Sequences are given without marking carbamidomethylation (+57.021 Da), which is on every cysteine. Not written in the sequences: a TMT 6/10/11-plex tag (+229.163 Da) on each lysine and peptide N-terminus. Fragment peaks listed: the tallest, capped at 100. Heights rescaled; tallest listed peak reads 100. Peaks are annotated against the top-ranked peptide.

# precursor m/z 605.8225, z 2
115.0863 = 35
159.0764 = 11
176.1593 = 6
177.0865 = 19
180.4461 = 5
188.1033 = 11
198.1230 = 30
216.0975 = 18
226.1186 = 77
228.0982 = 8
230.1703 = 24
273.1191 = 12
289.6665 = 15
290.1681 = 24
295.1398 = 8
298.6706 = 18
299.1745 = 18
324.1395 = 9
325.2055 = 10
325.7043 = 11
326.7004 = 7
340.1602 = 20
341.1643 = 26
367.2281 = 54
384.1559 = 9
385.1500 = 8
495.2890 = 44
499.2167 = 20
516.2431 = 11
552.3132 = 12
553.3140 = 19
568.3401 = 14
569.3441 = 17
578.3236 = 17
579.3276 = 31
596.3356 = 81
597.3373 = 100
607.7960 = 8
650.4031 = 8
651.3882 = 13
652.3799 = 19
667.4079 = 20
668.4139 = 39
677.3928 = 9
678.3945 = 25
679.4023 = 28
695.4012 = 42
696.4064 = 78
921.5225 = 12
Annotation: y2 177.0865, y5 516.2431, b1 367.2281, b2 495.2890, b3 596.3356, b4 695.4012, y2-18 159.0764, y3-18 273.1191, y5-17 499.2167, b3-18 578.3236, b4-18 677.3928, a3 568.3401, a4 667.4079, int. PQN 340.1602, cleaved tag 230.1703
What it could be:
1. HQTVPQNTG (confidence 98%)
Formula: C48[13C]4H84N15[15N]O17 | Calculated monoisotopic mass: 1209.6305 Da | Share of listed intensity explained: 34% | Bond coverage: 5 of 8 | Source protein: Serotransferrin (TF, P02787) | Position in protein: 554-562 | Residues the ladder does not order: P5-N7, T8-G9

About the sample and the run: Sample from Homo sapiens. Protein digestion was performed with trypsin. Setup: Orbitrap Exploris 480, HCD.